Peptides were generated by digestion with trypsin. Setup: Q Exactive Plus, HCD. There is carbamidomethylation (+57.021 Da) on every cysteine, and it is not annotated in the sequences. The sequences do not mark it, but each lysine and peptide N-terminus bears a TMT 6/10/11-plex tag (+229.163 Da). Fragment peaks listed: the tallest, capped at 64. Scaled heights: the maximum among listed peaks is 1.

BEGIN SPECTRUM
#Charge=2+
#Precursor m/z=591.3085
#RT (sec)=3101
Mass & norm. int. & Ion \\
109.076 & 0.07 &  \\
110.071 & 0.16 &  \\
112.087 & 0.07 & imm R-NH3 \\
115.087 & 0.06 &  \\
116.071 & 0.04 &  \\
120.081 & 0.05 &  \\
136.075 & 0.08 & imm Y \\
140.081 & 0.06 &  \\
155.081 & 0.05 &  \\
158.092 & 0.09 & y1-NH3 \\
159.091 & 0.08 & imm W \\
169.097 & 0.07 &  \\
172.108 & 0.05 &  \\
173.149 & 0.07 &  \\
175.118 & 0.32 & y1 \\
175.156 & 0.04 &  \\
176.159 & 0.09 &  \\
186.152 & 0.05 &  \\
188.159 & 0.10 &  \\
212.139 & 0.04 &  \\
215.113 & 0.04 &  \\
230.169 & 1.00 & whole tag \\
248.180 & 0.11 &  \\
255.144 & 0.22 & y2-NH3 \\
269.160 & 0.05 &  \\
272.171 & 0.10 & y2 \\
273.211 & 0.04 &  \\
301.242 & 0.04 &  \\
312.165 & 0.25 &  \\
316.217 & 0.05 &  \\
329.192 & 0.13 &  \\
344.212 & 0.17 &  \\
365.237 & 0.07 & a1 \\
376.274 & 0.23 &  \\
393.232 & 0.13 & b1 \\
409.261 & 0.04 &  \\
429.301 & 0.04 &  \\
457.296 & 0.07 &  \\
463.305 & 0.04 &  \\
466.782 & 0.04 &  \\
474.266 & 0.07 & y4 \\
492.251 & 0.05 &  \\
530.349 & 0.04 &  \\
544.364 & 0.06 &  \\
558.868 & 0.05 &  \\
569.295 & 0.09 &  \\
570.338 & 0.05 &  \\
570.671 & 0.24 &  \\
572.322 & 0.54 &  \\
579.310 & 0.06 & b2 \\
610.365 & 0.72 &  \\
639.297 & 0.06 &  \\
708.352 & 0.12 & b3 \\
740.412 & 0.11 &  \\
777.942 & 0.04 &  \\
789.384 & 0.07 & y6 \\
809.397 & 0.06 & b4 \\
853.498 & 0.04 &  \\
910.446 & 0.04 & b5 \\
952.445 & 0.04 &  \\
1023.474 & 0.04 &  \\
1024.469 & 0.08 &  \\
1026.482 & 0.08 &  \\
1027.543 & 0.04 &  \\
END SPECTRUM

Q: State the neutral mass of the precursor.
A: 1180.602 Da, which is the difference m/z − 1.00728 multiplied by 2.

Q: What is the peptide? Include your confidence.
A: YWETTPR
ID confidence: 99%

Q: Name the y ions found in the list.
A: y1, y2, y4 and y6.

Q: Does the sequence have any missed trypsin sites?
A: No, none.